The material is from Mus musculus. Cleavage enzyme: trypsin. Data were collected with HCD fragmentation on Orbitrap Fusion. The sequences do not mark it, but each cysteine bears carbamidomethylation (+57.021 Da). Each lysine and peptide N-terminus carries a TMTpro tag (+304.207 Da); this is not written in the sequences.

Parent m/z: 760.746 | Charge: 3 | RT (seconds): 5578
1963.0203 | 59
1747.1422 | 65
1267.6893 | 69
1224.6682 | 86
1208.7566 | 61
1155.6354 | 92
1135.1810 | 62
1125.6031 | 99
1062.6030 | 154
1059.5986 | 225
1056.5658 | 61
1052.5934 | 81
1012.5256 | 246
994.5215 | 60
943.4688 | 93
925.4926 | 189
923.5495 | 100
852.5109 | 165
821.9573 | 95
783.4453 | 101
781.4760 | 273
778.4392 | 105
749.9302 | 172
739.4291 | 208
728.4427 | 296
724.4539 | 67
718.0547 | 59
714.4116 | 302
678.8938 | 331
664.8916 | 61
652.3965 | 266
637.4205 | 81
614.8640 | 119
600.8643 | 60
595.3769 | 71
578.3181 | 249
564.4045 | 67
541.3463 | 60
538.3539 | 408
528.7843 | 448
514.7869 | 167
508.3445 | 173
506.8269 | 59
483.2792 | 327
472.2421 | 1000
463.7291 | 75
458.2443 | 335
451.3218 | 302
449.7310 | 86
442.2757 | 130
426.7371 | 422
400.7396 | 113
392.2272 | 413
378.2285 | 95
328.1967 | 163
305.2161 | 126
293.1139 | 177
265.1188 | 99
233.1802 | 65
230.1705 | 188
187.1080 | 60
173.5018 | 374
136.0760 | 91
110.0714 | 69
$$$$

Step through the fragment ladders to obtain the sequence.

In neutral form, the 3+ precursor at m/z 760.746 has a mass of 2279.216 Da.

y series, C-terminal residue first, counted from water plus a proton (19.018):
y1 451.3218: +432.3040 = K(+304.21)
y2 508.3445: +57.0227 = G
y3 595.3769: +87.0324 = S
y4 652.3965: +57.0196 = G
y5 739.4291: +87.0326 = S
y 925.4926: +186.0635 = tentatively W, or A + D, or E + G, order unknown
y 1012.5256: +87.0330 = S
y 1125.6031: +113.0775 = L/I
y 1224.6682: +99.0651 = V
Gap from the last y ion to MH+: 1055.56 = a gap, not read here

From the N-terminus, the b series, with one proton (1.007) as its origin:
b1 442.2757: +441.2684 = H with the terminal +304.21
b2 541.3463: +99.0706 = V
b4 783.4453: +242.0990 = tentatively N + Q, order unknown
b5 943.4688: +160.0235 = C(+57.02)
b6 1056.5658: +113.0970 = L/I
b7 1155.6354: +99.0696 = V

So far the sequence reads HV<242.0990>CLVLS<186.0635>SGSGK, with masses in place of the unread parts. L = Leu or Ile.

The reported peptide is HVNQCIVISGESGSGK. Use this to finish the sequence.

NQ accounts for the 242.0990 gap (calc. 242.102).
GE accounts for the 186.0635 gap (calc. 186.064).
Calculated mass 2279.219 Da; observed 2279.216 Da.

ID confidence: very high, 99%
Matched peaks: immonium H 110.0714, whole tag 305.2161, b3^2 328.1967, b4^2 392.2272, b1 442.2757, y1 451.3218, b5-17^2 463.7291, b5^2 472.2421, y2 508.3445, b6^2 528.7843, b2 541.3463, b7^2 578.3181, y3 595.3769, y4 652.3965, y5 739.4291, b4 783.4453, y7 925.4926, b5 943.4688, y8-18 994.5215, y8 1012.5256, b6 1056.5658, y9 1125.6031, b7 1155.6354, y10 1224.6682
Apparently also in the isolation window: KFQSEQAAGSVSK, charge 3, m/z 760.44; its peaks: y2 538.3539, y3 637.4205, y4 724.4539, y5 781.4760, y6 852.5109, y7 923.5495, y10 1267.6893